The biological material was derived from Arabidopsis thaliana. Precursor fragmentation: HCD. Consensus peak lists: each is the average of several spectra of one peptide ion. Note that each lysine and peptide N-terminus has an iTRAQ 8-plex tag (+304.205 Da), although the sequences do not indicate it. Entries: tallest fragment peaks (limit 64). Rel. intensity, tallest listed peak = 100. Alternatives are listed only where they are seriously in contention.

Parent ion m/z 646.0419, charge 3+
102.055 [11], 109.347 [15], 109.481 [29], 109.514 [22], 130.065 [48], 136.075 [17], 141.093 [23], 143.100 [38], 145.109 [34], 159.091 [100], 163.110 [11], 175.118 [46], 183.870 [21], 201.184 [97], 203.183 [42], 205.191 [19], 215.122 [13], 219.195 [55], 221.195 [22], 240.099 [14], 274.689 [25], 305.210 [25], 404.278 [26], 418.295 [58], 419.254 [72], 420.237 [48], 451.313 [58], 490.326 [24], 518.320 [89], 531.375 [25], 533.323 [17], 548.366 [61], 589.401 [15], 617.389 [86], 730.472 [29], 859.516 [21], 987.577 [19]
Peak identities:
451.313	y1 +K
548.366	y2 +P
274.689	y2^2
419.254	b1 +N
518.320	b2 +V
617.389	b3 +V
730.472	b4 +I
859.516	b5 +E
987.577	b6 +Q
490.326	a2
589.401	a3
102.055	E immonium
159.091	W immonium
305.210	intact tag
First choice: NVVIEQSWGAPK (0.99)
Mods: only the fixed ones; Calculated mass: 1935.1039 Da; Explained intensity: 46%; Backbone bonds with an ion: 8 of 11; From protein: Chaperonin CPN60, mitochondrial (CPN60, P29197); Protein positions: 67-78; Order not shown by the fragments: S7-A10